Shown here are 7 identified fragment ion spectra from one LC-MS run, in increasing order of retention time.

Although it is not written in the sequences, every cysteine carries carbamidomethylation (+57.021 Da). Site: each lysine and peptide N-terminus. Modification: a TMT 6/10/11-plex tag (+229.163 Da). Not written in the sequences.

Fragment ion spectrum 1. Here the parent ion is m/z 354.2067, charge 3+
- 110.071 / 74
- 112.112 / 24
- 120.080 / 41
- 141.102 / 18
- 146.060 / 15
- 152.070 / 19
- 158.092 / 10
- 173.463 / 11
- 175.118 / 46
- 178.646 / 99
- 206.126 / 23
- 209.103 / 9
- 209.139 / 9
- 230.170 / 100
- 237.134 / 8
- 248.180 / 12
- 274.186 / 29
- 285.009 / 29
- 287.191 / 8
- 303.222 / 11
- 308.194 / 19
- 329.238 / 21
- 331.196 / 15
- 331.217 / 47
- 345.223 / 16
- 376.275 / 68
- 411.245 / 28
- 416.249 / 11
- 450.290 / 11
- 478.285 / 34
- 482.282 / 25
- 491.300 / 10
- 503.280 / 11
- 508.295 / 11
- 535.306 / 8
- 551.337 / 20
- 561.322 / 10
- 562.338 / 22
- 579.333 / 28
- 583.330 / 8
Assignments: 175.118 (y1+); 274.186 (y2+); 411.245 (y3+); 206.126 (y3++); 482.282 (y4+); 583.330 (y5+); 331.217 (b1+); 478.285 (b2+); 579.333 (b3+); 158.092 (y1-NH3+); 561.322 (b3-H2O+); 303.222 (a1+); 450.290 (a2+); 551.337 (a3+); 209.103 (AH internal); 209.139 (HV-CO internal); 237.134 (HV internal); 110.071 (H immonium); 120.080 (F immonium); 230.170 (tag ion)
ID: TFTAHVR - 99%

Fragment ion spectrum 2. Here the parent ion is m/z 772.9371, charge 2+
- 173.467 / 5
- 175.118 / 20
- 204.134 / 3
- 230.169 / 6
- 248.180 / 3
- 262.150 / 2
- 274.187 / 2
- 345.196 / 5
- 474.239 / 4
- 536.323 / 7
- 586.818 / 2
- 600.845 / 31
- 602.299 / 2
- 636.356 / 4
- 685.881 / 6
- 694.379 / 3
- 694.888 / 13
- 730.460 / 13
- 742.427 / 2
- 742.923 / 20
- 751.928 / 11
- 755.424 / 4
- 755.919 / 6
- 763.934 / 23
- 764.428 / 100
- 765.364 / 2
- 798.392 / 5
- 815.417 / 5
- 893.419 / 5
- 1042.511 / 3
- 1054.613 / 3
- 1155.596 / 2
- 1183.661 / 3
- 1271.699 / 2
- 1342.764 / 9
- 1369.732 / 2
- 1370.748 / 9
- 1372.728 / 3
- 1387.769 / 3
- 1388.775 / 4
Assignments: 175.118 (y1+); 274.187 (y2+); 730.460 (y6+); 536.323 (y9++); 600.845 (y10++); 345.196 (b1+); 474.239 (b2+); 602.299 (b3+); 815.417 (b5+); 586.818 (b8++); 1271.699 (b9+); 636.356 (b9++); 1370.748 (b10+); 685.881 (b10++); 1054.613 (y9-NH3+); 1183.661 (y10-NH3+); 798.392 (b5-NH3+); 1042.511 (b7-NH3+); 1155.596 (b8-NH3+); 1342.764 (a10+); 763.934 (prec-H2O++); 764.428 (prec-NH3++); 230.169 (tag ion)
ID: DEQGRPFIVVR - 99%

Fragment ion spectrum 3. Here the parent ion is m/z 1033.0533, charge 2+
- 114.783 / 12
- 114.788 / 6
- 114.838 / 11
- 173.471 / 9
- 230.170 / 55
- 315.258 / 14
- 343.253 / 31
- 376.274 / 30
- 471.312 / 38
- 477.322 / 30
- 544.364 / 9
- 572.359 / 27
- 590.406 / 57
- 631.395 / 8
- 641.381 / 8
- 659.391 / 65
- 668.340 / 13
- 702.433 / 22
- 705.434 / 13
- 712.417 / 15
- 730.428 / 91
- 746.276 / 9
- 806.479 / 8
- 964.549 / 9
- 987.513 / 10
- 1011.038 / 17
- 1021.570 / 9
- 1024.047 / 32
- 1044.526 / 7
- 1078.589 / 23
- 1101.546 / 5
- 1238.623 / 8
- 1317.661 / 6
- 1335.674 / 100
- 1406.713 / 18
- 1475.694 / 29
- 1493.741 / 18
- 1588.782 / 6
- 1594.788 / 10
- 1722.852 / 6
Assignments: 376.274 (y1+); 477.322 (y2+); 590.406 (y3+); 705.434 (y4+); 806.479 (y5+); 964.549 (y7+); 1021.570 (y8+); 1078.589 (y9+); 1238.623 (y10+); 1335.674 (y11+); 668.340 (y11++); 1406.713 (y12+); 1493.741 (y13+); 1594.788 (y14+); 1722.852 (y15+); 343.253 (b1+); 471.312 (b2+); 572.359 (b3+); 659.391 (b4+); 730.428 (b5+); 987.513 (b7+); 1044.526 (b8+); 1101.546 (b9+); 1475.694 (b13+); 1588.782 (b14+); 1317.661 (y11-H2O+); 641.381 (b4-H2O+); 712.417 (b5-H2O+); 315.258 (a1+); 544.364 (a3+); 631.395 (a4+); 702.433 (a5+); 1024.047 (prec-H2O++); 230.170 (tag ion)
ID: LQTSAPCGGGTTDITK - 99%

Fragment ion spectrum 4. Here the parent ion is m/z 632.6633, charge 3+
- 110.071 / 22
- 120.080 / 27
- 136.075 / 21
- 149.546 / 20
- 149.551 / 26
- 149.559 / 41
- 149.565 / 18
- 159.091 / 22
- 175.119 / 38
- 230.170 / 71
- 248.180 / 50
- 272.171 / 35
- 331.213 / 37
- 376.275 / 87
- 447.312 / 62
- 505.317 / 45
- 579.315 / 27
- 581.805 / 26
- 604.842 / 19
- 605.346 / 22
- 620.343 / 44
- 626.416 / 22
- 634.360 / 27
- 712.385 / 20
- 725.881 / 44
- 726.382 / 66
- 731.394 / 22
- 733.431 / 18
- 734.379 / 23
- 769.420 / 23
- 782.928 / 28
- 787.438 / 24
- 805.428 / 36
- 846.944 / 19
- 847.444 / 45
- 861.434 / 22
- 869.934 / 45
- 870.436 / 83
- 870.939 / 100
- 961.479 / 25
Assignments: 175.119 (y1+); 331.213 (y3++); 581.805 (y7++); 605.346 (b3+); 805.428 (b5+); 861.434 (b10++); 120.080 (F immonium); 159.091 (W immonium); 230.170 (tag ion)
ID: EVFEAWEDKER - 90%

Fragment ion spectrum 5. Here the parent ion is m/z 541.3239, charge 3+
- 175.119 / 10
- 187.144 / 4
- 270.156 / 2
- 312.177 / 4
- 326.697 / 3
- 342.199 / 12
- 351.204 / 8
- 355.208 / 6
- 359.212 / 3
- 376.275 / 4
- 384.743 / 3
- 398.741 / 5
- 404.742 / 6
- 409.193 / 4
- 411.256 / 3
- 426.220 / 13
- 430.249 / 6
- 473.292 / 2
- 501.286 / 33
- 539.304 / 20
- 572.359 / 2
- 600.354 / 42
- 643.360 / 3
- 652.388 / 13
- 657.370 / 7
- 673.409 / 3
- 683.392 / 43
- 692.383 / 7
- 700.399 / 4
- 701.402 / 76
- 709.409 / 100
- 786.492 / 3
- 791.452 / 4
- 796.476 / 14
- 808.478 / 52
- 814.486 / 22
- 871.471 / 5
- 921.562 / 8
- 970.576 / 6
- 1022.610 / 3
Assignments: 175.119 (y1+); 312.177 (y2+); 426.220 (y3+); 539.304 (y4+); 270.156 (y4++); 652.388 (y5+); 326.697 (y5++); 709.409 (y6+); 355.208 (y6++); 808.478 (y7+); 404.742 (y7++); 921.562 (y8+); 1022.610 (y9+); 359.212 (b1+); 430.249 (b2+); 501.286 (b3+); 600.354 (b4+); 701.402 (b5+); 814.486 (b6+); 970.576 (b8+); 409.193 (y3-NH3+); 692.383 (y6-NH3+); 791.452 (y7-NH3+); 683.392 (b5-H2O+); 796.476 (b6-H2O+); 473.292 (a3+); 572.359 (a4+); 673.409 (a5+); 786.492 (a6+)
ID: EAAVTIVGLINHR - 99%

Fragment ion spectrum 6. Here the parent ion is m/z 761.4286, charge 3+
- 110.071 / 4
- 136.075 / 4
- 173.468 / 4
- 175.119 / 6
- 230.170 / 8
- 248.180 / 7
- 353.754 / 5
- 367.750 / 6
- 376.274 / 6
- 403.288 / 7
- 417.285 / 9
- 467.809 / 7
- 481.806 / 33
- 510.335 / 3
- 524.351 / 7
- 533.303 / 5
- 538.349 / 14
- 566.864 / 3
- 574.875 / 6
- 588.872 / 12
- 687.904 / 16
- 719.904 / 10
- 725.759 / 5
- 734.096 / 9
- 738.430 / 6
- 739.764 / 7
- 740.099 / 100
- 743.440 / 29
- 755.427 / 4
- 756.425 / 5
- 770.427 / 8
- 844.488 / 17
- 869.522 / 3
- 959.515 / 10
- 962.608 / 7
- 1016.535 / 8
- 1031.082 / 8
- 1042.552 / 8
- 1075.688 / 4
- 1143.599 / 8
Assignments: 175.119 (y1+); 533.303 (y5+); 743.440 (y7+); 844.488 (y8+); 959.515 (y9+); 367.750 (b2++); 417.285 (b3++); 962.608 (b4+); 481.806 (b4++); 1075.688 (b5+); 538.349 (b5++); 588.872 (b6++); 719.904 (b8++); 770.427 (b9++); 1042.552 (y10-CH4SO+); 1143.599 (y11-CH4SO+); 740.099 (prec-CH4SO+++); 755.427 (prec-H2O+++); 230.170 (tag ion)
ID: KFVEITM[Oxidation]DTPLSALSR - 99%

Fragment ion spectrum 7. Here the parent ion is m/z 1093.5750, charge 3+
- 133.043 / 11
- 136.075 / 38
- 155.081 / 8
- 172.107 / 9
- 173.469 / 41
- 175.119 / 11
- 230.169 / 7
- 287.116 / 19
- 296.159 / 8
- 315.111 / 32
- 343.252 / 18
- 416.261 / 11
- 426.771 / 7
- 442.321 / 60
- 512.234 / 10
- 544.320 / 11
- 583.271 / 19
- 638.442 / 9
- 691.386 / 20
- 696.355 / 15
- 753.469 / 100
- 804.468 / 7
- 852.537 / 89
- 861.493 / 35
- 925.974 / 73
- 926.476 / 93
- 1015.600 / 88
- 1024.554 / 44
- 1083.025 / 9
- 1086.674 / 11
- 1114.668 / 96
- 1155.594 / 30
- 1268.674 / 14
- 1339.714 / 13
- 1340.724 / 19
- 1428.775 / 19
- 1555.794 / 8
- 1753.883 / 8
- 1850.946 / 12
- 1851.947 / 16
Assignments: 175.119 (y1+); 416.261 (y3+); 544.320 (y4+); 691.386 (y5+); 804.468 (y6+); 861.493 (y7+); 1024.554 (y8+); 1155.594 (y9+); 1268.674 (y10+); 1339.714 (y11+); 1555.794 (y13+); 1753.883 (y15+); 1850.946 (y16+); 925.974 (y16++); 1083.025 (y19++); 343.252 (b1+); 442.321 (b2+); 638.442 (b4+); 753.469 (b5+); 852.537 (b6+); 1015.600 (b7+); 1114.668 (b8+); 1428.775 (b11+); 1086.674 (a8+); 155.081 (PG internal); 296.159 (PPT internal); 315.111 (PGC internal); 512.234 (PPTSE internal); 583.271 (PPTSEA internal); 133.043 (C(cam) immonium); 136.075 (Y immonium); 230.169 (tag ion); 926.476 (y16++ isotope); 1340.724 (y11+ isotope); 1851.947 (y16+ isotope)
ID: IVPVDVYVPGCPPTSEALMYGIFQLQR - 99%

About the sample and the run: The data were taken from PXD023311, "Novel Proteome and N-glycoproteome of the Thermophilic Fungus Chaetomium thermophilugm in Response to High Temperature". Organism of origin: Thermochaetoides thermophila. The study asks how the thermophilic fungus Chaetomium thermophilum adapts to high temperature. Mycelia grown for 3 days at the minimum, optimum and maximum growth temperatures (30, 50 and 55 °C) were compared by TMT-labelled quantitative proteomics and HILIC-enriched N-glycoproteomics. Conditions of this sample: strain: CGMCC 3.17990; material: mycelium; medium: CCM medium; time: 3 days growth; temperature: 30, 50 and 55 °C mixed in one TMT set; fraction: 5. Proteolysis: trypsin. Measured on Q Exactive Plus (HCD).